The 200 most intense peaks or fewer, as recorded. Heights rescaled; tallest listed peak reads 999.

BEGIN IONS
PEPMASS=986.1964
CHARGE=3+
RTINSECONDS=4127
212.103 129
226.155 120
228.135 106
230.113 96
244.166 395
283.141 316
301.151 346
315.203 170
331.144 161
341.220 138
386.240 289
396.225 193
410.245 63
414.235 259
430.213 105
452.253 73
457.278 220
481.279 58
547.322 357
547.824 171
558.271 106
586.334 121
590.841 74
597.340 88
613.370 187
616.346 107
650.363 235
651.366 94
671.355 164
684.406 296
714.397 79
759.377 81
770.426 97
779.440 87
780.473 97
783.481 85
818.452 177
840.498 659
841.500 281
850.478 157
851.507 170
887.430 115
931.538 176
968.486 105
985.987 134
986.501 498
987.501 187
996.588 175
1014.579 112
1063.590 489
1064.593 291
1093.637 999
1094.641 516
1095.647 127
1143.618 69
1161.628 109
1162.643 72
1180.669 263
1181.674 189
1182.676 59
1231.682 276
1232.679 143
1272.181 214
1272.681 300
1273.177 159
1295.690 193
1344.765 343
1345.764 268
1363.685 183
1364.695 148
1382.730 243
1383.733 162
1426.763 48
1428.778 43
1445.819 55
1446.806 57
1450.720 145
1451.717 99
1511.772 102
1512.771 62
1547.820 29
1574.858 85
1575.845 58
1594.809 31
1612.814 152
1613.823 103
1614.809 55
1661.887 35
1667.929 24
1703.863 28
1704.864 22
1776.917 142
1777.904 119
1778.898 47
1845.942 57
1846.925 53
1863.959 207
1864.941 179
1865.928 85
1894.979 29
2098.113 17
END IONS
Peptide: GATALPLRAPDPAITESDSPGVGVAGVAAAPK, very strong
Modified residues: none | Monoisotopic mass: 2955.5665 Da | Backbone bonds with an ion: 22 of 31 | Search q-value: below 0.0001 | Taxon: Mus musculus | Observed mass: 2955.567 Da | Stretches of unproven order: G1-T3, P6-R8, P10-D11, P12-A13, G21-V22, G26-V27, P31-K32
Fragment assignments: y2 = 244.166; y3 = 315.203; y4 = 386.240; y5 = 457.278; y7 = 613.370; y8 = 684.406; y9 = 783.481; y10 = 840.498; y12 = 996.588; y13 = 1093.637; y13++ = 547.322; y14 = 1180.669; y14++ = 590.841; y15 = 1295.690; y16 = 1382.730; y17 = 1511.772; y18 = 1612.814; y27++ = 1272.181; b3 = 230.113; b4 = 301.151; b5 = 414.235; b8 = 780.473; b9 = 851.507; b11 = 1063.590; b13 = 1231.682; b13++ = 616.346; b14 = 1344.765; b15 = 1445.819; b16 = 1574.858; b17 = 1661.887; b18 = 1776.917; b19 = 1863.959; y2-H2O = 226.155; y18-H2O = 1594.809; b3-H2O = 212.103; b4-H2O = 283.141; b5-H2O = 396.225; b10-NH3 = 931.538; b12-NH3 = 1143.618; b15-NH3 = 1428.778; b19-H2O = 1845.942; internal GVA = 228.135; internal PGVGVA = 481.279; internal PLRAPD = 650.363; y13++ iso1 = 547.824; internal PLRAPD iso1 = 651.366; y10 iso1 = 841.500; b11 iso1 = 1064.593; y13 iso1 = 1094.641; y13 iso2 = 1095.647; y14 iso1 = 1181.674; y14 iso2 = 1182.676; b13 iso1 = 1232.679; y27++ iso1 = 1272.681; y27++ iso2 = 1273.177; b14 iso1 = 1345.764; y16 iso1 = 1383.733; y17 iso1 = 1512.771; y18 iso1 = 1613.823

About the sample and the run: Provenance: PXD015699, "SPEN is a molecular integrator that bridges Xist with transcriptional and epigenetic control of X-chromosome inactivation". The sample under study is from Mus musculus. Enzyme: trypsin. Instrument: Q Exactive HF-X (fragmentation by HCD).